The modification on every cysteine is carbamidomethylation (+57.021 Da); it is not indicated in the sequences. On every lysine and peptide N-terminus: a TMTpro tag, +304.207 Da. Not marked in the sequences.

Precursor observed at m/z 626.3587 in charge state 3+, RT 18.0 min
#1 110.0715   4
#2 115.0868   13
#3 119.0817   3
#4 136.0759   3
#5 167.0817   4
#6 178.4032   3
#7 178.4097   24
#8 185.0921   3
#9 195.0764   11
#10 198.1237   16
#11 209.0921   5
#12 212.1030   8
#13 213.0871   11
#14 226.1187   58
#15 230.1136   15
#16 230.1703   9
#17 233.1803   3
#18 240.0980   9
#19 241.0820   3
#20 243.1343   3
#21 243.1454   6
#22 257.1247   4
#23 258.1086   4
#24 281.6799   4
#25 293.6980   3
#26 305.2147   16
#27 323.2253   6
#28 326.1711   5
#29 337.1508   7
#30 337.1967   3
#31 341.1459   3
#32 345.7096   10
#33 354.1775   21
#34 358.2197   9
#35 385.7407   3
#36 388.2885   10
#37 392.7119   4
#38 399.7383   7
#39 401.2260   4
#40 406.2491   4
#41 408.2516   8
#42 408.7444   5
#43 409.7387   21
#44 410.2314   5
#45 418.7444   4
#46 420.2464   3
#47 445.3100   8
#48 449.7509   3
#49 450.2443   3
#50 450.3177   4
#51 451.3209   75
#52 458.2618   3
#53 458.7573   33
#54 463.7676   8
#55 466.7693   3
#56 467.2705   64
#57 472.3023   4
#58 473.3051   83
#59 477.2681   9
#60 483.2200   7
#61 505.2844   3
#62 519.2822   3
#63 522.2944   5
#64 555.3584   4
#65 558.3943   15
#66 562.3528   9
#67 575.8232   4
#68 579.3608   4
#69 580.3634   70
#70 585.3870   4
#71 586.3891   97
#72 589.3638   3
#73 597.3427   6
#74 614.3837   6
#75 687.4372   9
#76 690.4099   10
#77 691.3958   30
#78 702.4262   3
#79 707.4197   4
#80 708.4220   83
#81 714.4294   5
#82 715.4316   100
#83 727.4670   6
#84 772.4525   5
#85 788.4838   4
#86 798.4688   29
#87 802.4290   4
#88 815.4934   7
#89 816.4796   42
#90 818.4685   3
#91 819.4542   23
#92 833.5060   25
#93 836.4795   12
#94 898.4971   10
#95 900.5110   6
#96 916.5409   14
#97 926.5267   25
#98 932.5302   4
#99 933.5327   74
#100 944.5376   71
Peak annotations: 198.1237: internal QP-CO, 212.1030: internal TQ-H2O, 226.1187: internal QP, 230.1136: internal TQ, 240.0980: internal QE-H2O, 243.1343: internal LE, 257.1247: internal QQ, 258.1086: internal QE, 281.6799: y2-H2O 2+, 305.2147: whole tag, 345.7096: y3-H2O 2+, 354.1775: internal QPQ, 409.7387: y4-H2O 2+, 410.2314: y4-NH3 2+, 418.7444: y4 2+, 445.3100: a2, 451.3209: y1, 458.2618: y5-H2O 2+, 458.7573: y5-NH3 2+, 467.2705: y5 2+, 473.3051: b2, 483.2200: internal PQQE, 522.2944: y6-H2O 2+, 558.3943: a3, 562.3528: y2-H2O, 580.3634: y2, 586.3891: b3, 687.4372: a4, 690.4099: y3-H2O, 691.3958: y3-NH3, 708.4220: y3, 715.4316: b4, 788.4838: a5, 798.4688: b5-H2O, 816.4796: b5, 818.4685: y4-H2O, 819.4542: y4-NH3, 836.4795: y4, 916.5409: a6, 926.5267: b6-H2O, 933.5327: y5, 944.5376: b6
First choice: PALETQPQQEK (0.99)
Mods: only the fixed ones
Calculated monoisotopic mass: 1876.0551 Da
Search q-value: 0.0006
Measured neutral mass: 1876.054 Da
Stretches of unproven order: P1-A2

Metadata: Species of origin: Homo sapiens. Experimental condition: strain: HCT116; material: cell lysate; extract: soluble fraction after 48-58 °C heat gradient; multiplexed treatments: water control, O-acetyl-ADP-ribose, ADP-ribose, nicotinamide, NAD, AMP (1 mM each). The digestion used trypsin. Instrument used: Orbitrap Fusion Lumos. Fragmentation used: HCD.